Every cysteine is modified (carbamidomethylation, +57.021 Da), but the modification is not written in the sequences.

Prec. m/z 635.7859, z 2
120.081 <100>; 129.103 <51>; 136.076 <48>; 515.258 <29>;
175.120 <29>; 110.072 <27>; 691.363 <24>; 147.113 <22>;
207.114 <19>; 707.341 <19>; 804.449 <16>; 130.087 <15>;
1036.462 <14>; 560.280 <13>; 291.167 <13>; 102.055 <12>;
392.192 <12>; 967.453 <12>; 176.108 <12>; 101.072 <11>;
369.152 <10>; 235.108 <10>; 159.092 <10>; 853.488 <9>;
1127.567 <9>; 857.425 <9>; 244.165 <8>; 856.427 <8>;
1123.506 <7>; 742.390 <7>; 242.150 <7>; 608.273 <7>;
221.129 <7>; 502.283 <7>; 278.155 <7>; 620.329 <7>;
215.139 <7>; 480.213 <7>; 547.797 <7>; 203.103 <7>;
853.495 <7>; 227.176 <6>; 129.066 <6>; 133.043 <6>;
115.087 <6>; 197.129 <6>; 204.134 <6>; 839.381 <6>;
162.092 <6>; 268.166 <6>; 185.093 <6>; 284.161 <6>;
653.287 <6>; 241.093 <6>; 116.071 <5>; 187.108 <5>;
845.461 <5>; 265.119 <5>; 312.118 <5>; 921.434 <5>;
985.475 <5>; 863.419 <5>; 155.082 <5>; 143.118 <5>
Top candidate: FSDS[Formyl]VVQSDMK (90%)
Mods: formylation on S4 | Calculated monoisotopic mass: 1269.5547 Da | Mass error: +2.0 ppm | Share of listed intensity explained: 37% | Bond coverage: 8 of 10 | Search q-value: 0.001 | Precursor neutral mass: 1269.557 Da | Order taken from the database: S4-V5, S8-D9
Peak annotations: y1 (147.113), y2 (278.155), y4 (480.213), y5 (608.273), y6 (707.341), y8 (921.434), y9 (1036.462), y10 (1123.506), b2 (235.108), y1-H2O (129.103), y1-NH3 (130.087), a2 (207.114), immonium Q (101.072), immonium F (120.081)

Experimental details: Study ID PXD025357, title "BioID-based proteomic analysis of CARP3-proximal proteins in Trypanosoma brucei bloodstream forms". The sample was obtained from Trypanosoma brucei. Sample details: material: cells; time: bloodstream form. Enzyme: trypsin. MS used: Q Exactive. Peaks come from MaxQuant's processed lists, in which most multiply charged fragments are given as 1+.